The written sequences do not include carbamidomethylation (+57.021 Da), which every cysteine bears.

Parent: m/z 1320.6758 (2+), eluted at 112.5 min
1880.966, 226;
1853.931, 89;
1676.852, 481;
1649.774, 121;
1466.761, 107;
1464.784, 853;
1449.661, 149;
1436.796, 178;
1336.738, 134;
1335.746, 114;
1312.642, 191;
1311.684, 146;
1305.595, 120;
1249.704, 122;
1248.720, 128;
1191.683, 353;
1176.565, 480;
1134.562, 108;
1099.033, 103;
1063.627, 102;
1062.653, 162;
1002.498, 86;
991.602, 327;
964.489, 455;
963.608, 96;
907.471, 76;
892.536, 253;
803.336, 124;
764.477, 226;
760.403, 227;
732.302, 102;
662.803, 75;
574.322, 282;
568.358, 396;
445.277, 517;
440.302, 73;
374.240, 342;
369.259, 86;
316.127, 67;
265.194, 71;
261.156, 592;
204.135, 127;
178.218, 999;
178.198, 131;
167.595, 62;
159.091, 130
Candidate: VLRAQPVQVAEGSEPDGFWEALGGK (confidence 99%)
Modifications: none
Precursor error: +1.0 ppm
Matched intensity: 77%
Backbone bonds with an ion: 19 of 24
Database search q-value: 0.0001
Peak annotations:
y2 204.135
y3 261.156
y4 374.240
y5 445.277
y6 574.322
y7 760.403
y8 907.471
y9 964.489
y11 1176.565
y12 1305.595
y14 1449.661
y16 1649.774
b3 369.259
b4 440.302
b5 568.358
b7 764.477
b8 892.536
b9 991.602
b10 1062.653
b11 1191.683
b12 1248.720
b13 1335.746
b14 1464.784
b16 1676.852
b18 1880.966
a9 963.608
a14 1436.796
precursor-H2O^2 1311.684
int WE 316.127
int PDGFWE 732.302
imm W 159.091
b13 13C 1336.738

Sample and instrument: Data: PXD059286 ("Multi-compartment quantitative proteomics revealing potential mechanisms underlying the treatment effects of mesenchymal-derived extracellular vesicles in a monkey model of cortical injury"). The sample was taken from Macaca mulatta. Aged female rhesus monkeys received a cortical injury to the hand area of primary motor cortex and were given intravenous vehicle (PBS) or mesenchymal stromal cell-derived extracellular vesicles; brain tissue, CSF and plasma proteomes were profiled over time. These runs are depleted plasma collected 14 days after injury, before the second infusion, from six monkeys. Protein digestion was performed with trypsin. Data were collected with HCD fragmentation on Orbitrap Fusion Lumos.